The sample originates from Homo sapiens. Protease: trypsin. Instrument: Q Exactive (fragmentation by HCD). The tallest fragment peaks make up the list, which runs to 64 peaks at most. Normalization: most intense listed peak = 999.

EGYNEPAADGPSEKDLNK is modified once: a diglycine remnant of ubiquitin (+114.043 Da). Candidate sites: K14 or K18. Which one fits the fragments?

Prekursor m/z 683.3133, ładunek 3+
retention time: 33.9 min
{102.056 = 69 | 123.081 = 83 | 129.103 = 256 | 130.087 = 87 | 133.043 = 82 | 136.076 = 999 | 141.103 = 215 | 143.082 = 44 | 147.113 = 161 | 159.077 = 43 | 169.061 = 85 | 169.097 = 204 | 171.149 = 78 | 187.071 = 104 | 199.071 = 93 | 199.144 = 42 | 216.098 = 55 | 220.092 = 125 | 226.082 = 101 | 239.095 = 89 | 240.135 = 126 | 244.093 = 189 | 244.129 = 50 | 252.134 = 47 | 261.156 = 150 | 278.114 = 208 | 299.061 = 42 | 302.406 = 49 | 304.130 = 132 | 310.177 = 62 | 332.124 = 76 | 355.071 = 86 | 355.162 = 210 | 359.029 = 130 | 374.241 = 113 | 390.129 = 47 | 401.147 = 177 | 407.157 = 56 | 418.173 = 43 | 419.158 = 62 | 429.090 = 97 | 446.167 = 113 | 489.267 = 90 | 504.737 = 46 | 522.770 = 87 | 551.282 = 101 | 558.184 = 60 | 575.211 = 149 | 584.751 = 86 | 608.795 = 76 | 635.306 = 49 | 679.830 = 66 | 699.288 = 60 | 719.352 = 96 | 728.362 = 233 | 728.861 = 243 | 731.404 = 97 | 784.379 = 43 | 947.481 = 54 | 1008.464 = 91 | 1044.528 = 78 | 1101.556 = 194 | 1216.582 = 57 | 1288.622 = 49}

The modified site is K14, giving EGYNEPAADGPSEK(gg)DLNK. Looking at y1 at 147.113, y3 at 374.241 and y4 at 489.267, the match is with K14, not with K18.

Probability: 0.99
Assigned peaks:
a1 102.056
y1-H2O 129.103
y1-NH3 130.087
Y immonium 136.076
int. PA-CO 141.103
int. AA 143.082
y1 147.113
a2 159.077
b2-H2O 169.061
int. PA 169.097
b2 187.071
int. NE-CO 216.098
int. NE-H2O 226.082
int. PAA 240.135
int. NE 244.093
y2-NH3 244.129
y2 261.156
int. YN 278.114
b3-H2O 332.124
int. PAAD 355.162
y3 374.241
int. YNE 407.157
b4-H2O 446.167
y4 489.267
y8²⁺ 522.770
y9²⁺ 551.282
b5-H2O 575.211
y10²⁺ 608.795
y11-H2O²⁺ 635.306
y12²⁺ 679.830
y13-H2O²⁺ 719.352
y13²⁺ 728.362
y13²⁺+i 728.861
y5 731.404
int. PSEK(gg)DL 784.379
y7 947.481
y8 1044.528
y9 1101.556
y10 1216.582